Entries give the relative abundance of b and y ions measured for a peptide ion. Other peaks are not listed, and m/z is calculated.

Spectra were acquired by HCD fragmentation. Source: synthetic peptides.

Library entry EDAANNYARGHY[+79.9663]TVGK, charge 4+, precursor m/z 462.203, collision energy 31
{673.306, 100} = y11^2
{534.753, 99} = y9^2
{616.285, 94} = y10^2
{730.328, 80} = y12^2
{204.134, 65} = y2
{147.113, 48} = y1
{647.280, 34} = y5
{510.900, 27} = y13^3
{765.846, 22} = y13^2
{499.234, 20} = y8^2
{487.221, 19} = y12^3
{404.250, 17} = y4
{392.673, 7} = y6^2
{411.192, 7} = y10^3
{245.077, 6} = b2
{303.203, 6} = y3
{449.206, 6} = y11^3

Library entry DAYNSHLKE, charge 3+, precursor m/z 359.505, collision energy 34
{148.060, 100} = y1
{276.155, 54} = y2
{364.190, 53} = y6^2
{727.373, 51} = y6
{389.239, 39} = y3
{613.330, 38} = y5
{187.071, 37} = b2
{526.298, 33} = y4
{307.169, 30} = y5^2
{445.722, 26} = y7^2
{263.653, 18} = y4^2
{890.437, 5} = y7

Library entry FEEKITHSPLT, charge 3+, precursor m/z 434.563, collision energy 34
{120.066, 100} = y1
{277.118, 47} = b2
{486.743, 25} = b8^2
{443.227, 16} = b7^2
{535.269, 11} = b9^2
{406.161, 7} = b3
{972.479, 5} = b8
{647.340, 3} = b5
{748.388, 3} = b6
{233.150, 2} = y2
{330.202, 2} = y3
{534.256, 2} = b4
{885.446, 2} = b7
{417.234, 1} = y4

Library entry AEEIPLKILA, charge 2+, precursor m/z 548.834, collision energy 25
{654.455, 100} = y6
{330.130, 66} = b3
{894.529, 39} = b8
{201.087, 32} = b2
{443.214, 21} = b4
{896.582, 13} = y8
{767.539, 11} = y7
{327.731, 8} = y6^2
{203.139, 7} = y2
{781.445, 6} = b7
{1007.614, 6} = b9
{447.768, 5} = b8^2
{444.318, 4} = y4
{504.310, 3} = b9^2
{557.402, 2} = y5
{653.350, 2} = b6

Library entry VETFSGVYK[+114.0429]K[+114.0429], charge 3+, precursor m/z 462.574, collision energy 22
{666.357, 100} = y3
{503.294, 61} = y2
{621.288, 40} = b6
{229.118, 38} = b2
{333.682, 36} = y3^2
{261.156, 34} = y1
{909.479, 23} = y6
{579.301, 22} = y8^2
{720.356, 16} = b7
{822.447, 11} = y5
{383.216, 6} = y4^2
{643.822, 6} = y9^2
{330.166, 5} = b3
{528.777, 5} = y7^2
{765.425, 5} = y4
{455.243, 4} = y6^2
{252.150, 3} = y2^2
{477.234, 2} = b4
{563.282, 2} = b9^2
{883.420, 2} = b8
{411.727, 1} = y5^2
{564.266, 1} = b5
{1056.547, 1} = y7

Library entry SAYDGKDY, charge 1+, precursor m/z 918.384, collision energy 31
{737.310, 100} = b7
{482.225, 80} = y4
{597.251, 73} = y5
{425.203, 57} = y3
{159.076, 38} = b2
{622.283, 29} = b6
{437.167, 27} = b4
{760.315, 22} = y6
{322.140, 20} = b3

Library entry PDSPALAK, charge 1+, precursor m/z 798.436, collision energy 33
{499.324, 100} = y5
{468.209, 98} = b5
{300.119, 96} = b3
{586.356, 81} = y6
{581.293, 59} = b6
{652.330, 40} = b7
{331.234, 36} = y3
{213.087, 26} = b2
{218.150, 18} = y2
{147.113, 15} = y1
{397.172, 11} = b4
{701.383, 11} = y7
{402.271, 10} = y4

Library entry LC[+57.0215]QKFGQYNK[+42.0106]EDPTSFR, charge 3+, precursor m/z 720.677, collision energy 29
{607.320, 100} = y5
{851.389, 38} = y7
{722.347, 37} = y6
{274.122, 19} = b2
{1021.495, 15} = y8
{1135.538, 12} = y9
{862.424, 9} = b7
{304.164, 8} = y5^2
{655.322, 8} = b10^2
{409.219, 7} = y3
{879.926, 7} = y14^2
{943.955, 7} = y15^2
{677.344, 6} = b5
{1023.971, 6} = y16^2
{1025.487, 6} = b8
{1139.530, 6} = b9
{175.119, 5} = y1
{402.181, 5} = b3
{510.267, 5} = y4
{511.251, 5} = y8^2
{322.187, 4} = y2
{1298.601, 4} = y10
{734.365, 3} = b6
{530.276, 2} = b4
{568.273, 2} = y9^2
{777.356, 1} = b12^2

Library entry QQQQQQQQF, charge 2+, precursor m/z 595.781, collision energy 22
{513.242, 100} = b4
{385.183, 80} = b3
{641.300, 69} = b5
{294.145, 67} = y2
{769.359, 64} = b6
{897.417, 57} = b7
{257.124, 50} = b2
{422.203, 26} = y3
{166.086, 21} = y1
{550.262, 16} = y4
{678.321, 12} = y5
{1025.476, 9} = b8